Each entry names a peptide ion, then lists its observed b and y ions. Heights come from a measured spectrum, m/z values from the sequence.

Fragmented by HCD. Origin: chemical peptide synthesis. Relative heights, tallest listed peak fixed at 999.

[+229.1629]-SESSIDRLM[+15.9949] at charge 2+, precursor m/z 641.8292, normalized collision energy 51
(166.053,190) (y1)
(279.137,30) (y2)
(317.202,390) (b1)
(435.238,10) (y3)
(446.245,639) (b2)
(502.764,90) (b7(2+))
(533.277,669) (b3)
(620.309,999) (b4)
(733.393,130) (b5)
(848.420,529) (b6)

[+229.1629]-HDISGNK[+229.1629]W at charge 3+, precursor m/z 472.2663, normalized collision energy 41
(184.118,150) (b1(2+))
(205.097,30) (y1)
(241.632,170) (b2(2+))
(298.174,30) (b3(2+))
(341.690,30) (b4(2+))
(367.229,320) (b1)
(370.200,10) (b5(2+))
(482.256,999) (b2)
(562.355,120) (y2)
(595.340,70) (b3)
(676.398,50) (y3)
(682.372,30) (b4)
(733.419,70) (y4)
(739.394,30) (b5)
(820.451,80) (y5)
(853.437,20) (b6)

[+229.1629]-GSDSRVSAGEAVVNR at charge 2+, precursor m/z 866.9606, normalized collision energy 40
(175.119,879) (y1)
(289.162,120) (y2)
(388.230,180) (y3)
(489.251,699) (b3)
(558.336,420) (y5)
(588.296,410) (b10(2+))
(622.839,999) (y12(2+))
(623.815,430) (b11(2+))
(673.349,230) (b12(2+))
(722.883,120) (b13(2+))
(732.384,120) (b5)
(744.400,130) (y7)
(779.905,140) (b14(2+))
(815.437,200) (y8)
(902.469,240) (y9)
(1001.537,160) (y10)